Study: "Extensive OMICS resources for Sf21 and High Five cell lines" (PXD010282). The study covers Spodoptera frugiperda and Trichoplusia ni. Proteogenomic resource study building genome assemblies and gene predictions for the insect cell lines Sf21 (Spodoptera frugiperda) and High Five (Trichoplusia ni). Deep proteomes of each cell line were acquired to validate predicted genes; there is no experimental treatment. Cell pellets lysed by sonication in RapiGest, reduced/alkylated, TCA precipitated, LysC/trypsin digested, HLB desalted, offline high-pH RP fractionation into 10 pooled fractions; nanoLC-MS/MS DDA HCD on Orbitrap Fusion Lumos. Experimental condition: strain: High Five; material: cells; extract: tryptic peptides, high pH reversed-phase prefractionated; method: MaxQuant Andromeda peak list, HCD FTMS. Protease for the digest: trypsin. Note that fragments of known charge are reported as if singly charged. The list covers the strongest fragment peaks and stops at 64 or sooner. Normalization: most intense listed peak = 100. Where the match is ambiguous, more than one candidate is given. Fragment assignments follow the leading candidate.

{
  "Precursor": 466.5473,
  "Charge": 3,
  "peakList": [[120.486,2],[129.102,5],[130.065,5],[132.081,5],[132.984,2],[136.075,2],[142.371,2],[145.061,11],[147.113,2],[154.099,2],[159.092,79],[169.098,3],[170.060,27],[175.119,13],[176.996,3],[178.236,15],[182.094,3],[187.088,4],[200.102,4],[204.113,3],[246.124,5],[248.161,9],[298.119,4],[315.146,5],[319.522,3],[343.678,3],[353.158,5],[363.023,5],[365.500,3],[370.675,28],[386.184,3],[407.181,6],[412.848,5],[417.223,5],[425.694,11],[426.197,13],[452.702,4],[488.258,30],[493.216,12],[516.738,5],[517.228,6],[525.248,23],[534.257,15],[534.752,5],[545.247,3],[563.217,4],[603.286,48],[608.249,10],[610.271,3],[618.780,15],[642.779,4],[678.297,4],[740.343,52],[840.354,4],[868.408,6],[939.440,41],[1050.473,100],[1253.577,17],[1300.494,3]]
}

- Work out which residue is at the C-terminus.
  R = arginine.

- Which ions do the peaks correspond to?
  175.119 [y1], 417.223 [y3], 488.258 [y4], 603.286 [y5], 740.343 [y6], 370.675 [y6 2+], 868.408 [y7], 939.440 [y8], 534.257 [y9 2+], 1253.577 [y10], 145.061 [b2], 425.694 [y7-H2O 2+], 426.197 [y7-NH3 2+], 1050.473 [y9-NH3], 525.248 [y9-H2O 2+], 618.780 [y10-NH3 2+], 200.102 [int(QA)], 315.146 [int(WQ)], 386.184 [int(WQA)], 159.092 [imm. W]

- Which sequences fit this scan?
  GSWQAQHDANQR
ID confidence: firm

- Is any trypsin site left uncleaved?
  Missed sites: 0.

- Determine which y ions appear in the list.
  y1, y3, y4, y5, y6, y7, y8, y9 and y10.